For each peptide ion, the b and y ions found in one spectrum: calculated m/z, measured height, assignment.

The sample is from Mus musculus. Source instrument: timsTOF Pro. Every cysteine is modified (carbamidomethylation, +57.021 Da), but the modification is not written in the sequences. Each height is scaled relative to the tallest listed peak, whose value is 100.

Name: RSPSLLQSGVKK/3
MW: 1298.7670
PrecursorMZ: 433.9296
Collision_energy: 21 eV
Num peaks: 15
327.7003 44 b6²⁺
341.1932 30 b3
391.7296 33 b7²⁺
428.2252 44 b4
431.2976 57 y4
435.2456 38 b8²⁺
463.7563 35 b9²⁺
513.2905 48 b10²⁺
518.3297 43 y5
528.8242 42 y10²⁺
541.3093 58 b5
646.3882 100 y6
654.3933 42 b6
759.4723 8 y7
782.4519 40 b7

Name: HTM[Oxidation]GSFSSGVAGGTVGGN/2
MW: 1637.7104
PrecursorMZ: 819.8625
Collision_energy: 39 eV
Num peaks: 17
346.1721 21 y4
386.1493 28 b3
447.2198 23 y5
504.2412 28 y6
530.2028 19 b5
561.2627 100 y7
632.2998 49 y8
677.2712 27 b6
731.3682 16 y9
764.3032 35 b7
788.3897 22 y10
851.3352 39 b8
875.4218 23 y11
908.3567 24 b9
962.4537 4 y12
1007.4251 18 b10
1078.4623 26 b11

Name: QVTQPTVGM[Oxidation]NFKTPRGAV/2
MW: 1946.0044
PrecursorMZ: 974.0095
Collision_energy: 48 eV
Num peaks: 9
329.1819 30 b3
402.2459 40 y4
457.2405 100 b4
499.2987 39 y5
600.3464 92 y6
728.4413 19 y7
811.4308 8 b8
875.5098 64 y8
958.4662 18 b9

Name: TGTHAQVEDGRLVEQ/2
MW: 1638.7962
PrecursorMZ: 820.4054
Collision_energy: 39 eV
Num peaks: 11
397.1830 90 b4
468.2201 100 b5
488.2715 55 y4
596.2787 78 b6
695.3471 51 b7
701.3940 96 y6
816.4210 28 y7
824.3897 46 b8
939.4166 63 b9
945.4636 62 y8
1044.5320 62 y9

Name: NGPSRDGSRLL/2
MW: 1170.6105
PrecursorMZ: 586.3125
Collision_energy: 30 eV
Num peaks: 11
401.2871 19 y3
488.3191 4 y4
512.2576 35 b5
545.3406 100 y5
627.2845 35 b6
660.3675 43 y6
684.3060 15 b7
771.3380 15 b8
816.4686 6 y7
927.4391 20 b9
1040.5232 18 b10

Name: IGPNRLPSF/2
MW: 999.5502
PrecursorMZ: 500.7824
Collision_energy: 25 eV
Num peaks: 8
463.2551 73 y4
538.3096 18 b5
619.3562 43 y5
651.3937 53 b6
733.3992 100 y6
830.4519 69 y7
835.4785 41 b8
887.4734 89 y8

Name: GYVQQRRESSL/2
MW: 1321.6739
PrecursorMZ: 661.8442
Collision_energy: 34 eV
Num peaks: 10
306.1660 54 y3
320.1605 81 b3
448.2191 23 b4
576.2776 7 b5
591.3097 77 y5
732.3787 49 b6
747.4108 100 y6
875.4694 31 y7
1003.5280 15 y8
1104.5544 8 b9

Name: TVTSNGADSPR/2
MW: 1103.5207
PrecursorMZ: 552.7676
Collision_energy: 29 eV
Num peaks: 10
302.1711 39 b3
359.2037 41 y3
474.2307 29 y4
503.2460 46 b5
545.2678 40 y5
602.2892 100 y6
716.3322 74 y7
746.3315 45 b8
803.3642 34 y8
904.4119 70 y9